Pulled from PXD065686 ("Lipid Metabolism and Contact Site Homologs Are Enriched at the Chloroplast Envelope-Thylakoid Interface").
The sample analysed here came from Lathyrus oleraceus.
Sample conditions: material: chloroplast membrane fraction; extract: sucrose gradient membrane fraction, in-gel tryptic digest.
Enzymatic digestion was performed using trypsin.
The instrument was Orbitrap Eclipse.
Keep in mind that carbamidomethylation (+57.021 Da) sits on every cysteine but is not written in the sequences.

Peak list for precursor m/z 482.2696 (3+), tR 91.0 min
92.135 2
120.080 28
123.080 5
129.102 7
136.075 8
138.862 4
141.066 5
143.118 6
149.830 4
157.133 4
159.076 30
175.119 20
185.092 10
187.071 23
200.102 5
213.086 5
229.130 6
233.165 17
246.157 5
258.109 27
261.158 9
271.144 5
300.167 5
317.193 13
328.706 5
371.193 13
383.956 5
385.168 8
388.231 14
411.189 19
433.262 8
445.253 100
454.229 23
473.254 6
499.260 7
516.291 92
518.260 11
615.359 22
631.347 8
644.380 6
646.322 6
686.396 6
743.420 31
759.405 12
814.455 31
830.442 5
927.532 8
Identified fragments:
- y1 +R, 175.12
- y2 +A, 246.16
- y3 +A, 317.19
- y4 +A, 388.23
- y5 +G, 445.25
- y6 +A, 516.29
- y7 +V, 615.36
- y8 +A, 686.40
- y9 +G, 743.42
- y10 +A, 814.46
- y11 +L, 927.53
- b2 +DA, 187.07
- b3 +A, 258.11
- b4 +L, 371.19
- b5 +F, 518.26
- b6 +L, 631.35
- b8 +AG, 759.41
- b9 +A, 830.44
- y2-NH3, 229.13
- y3-NH3, 300.17
- y6-NH3, 499.26
- a2, 159.08
- internal-AGA, 200.10
- imm. F, 120.08
Shortlist:
1. DAALFLAGAVAGAAAR (99%)
Mods: none
Elemental formula: C64H105N19O19
Monoisotopic mass: 1443.7834 Da
Precursor error: +2.5 ppm
Explained intensity: 75%
Bond coverage: 14 of 15
From protein: Uncharacterized protein (KIW84_076701, A0A9D4W0K0)
Organism: Pisum sativum
Residues the ladder does not order: D1-A2